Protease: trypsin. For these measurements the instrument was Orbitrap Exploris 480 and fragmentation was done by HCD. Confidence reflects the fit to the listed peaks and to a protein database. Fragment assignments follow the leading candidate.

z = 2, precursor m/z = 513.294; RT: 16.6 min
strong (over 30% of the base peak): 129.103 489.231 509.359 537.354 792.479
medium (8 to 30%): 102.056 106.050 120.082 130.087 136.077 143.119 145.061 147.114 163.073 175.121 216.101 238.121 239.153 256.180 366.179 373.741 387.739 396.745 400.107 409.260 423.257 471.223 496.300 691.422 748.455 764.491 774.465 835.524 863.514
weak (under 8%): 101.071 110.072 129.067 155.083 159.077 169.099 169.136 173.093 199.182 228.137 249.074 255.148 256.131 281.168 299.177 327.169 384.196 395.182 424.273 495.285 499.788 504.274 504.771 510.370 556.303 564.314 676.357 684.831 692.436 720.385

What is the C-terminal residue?
Residue: serine (S).

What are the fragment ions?
106.050: y1
163.073: y2
489.231: y6
256.180: b2
424.273: b4
537.354: b5
691.422: b7
792.479: b8
396.745: b8++
863.514: b9
145.061: y2-H2O
216.101: y3-H2O
471.223: y6-H2O
239.153: b2-NH3
774.465: b8-H2O
387.739: b8-H2O++
423.257: b9-H2O++
509.359: a5
835.524: a9
504.771: p-NH3++
101.071: int AG-CO
129.067: int AG
155.083: int PG
159.077: int GT
169.099: int PA
173.093: int TA
238.121: int PGT-H2O
256.131: int PGT
327.169: int PGTA

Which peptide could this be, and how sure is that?
VRPALPGTAGS
Est. probability: 0.99